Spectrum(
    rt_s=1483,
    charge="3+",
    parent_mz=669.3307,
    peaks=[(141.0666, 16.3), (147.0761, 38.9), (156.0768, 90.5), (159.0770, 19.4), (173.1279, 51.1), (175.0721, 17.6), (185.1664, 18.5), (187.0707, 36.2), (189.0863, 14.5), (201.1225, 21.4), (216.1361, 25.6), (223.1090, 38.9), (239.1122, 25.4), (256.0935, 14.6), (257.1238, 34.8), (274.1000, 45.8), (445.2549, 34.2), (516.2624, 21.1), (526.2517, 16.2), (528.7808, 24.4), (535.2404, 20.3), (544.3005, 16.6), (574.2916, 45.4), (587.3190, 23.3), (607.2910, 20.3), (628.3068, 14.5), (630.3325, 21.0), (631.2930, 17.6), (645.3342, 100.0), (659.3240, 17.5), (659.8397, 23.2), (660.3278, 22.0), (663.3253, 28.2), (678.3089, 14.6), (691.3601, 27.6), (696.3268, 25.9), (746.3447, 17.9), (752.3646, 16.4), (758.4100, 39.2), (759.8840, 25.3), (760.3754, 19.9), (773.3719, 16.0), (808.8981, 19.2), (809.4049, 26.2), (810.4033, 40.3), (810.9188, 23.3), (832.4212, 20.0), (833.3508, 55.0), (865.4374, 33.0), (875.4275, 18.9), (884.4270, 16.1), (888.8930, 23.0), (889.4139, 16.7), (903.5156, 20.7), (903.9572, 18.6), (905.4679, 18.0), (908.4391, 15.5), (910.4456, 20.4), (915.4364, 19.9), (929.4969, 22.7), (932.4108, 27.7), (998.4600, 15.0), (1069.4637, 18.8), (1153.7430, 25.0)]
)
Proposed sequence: GESITHALKHVSDDMKTH
Confidence: 99%
Chemical formula: C84H136N26O29S
Calculated monoisotopic mass: 2004.9687 Da
Bond coverage: 14 of 17
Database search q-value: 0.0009
Protein: Adenylyl cyclase-associated protein 1 (CAP1, Q01518)
Residues: 264-281
Taxon: Homo sapiens
Measured neutral mass: 2004.970 Da
Order taken from the database: G1-E2, S12-D13, M15-K16
Peak identities: 156.0768 y1, 159.0770 a2, 173.1279 int SI-28, 187.0707 b2, 201.1225 int SI, 239.1122 y2-18, 256.0935 b3-18, 257.1238 y2, 274.1000 b3, 516.2624 y4, 528.7808 b10-18^2, 535.2404 y9^2, 587.3190 b11^2, 607.2910 b6-18, 631.2930 y5, 663.3253 p-18^3, 678.3089 b7-18, 691.3601 y12^2, 696.3268 b7, 759.8840 y13^2, 809.4049 b8, 810.4033 y14^2, 833.3508 y7, 875.4275 b16^2, 910.4456 y16^2, 932.4108 y8, 1069.4637 y9

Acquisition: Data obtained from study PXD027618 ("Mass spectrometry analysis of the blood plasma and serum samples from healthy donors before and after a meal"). The sample originates from Homo sapiens. The sample: material: blood serum; clinical group: healthy; extract: endogenous peptides (below 10 kDa ultrafiltrate, C18 desalted). The peptides were not produced by a protease digestion step. Source instrument: Q Exactive HF.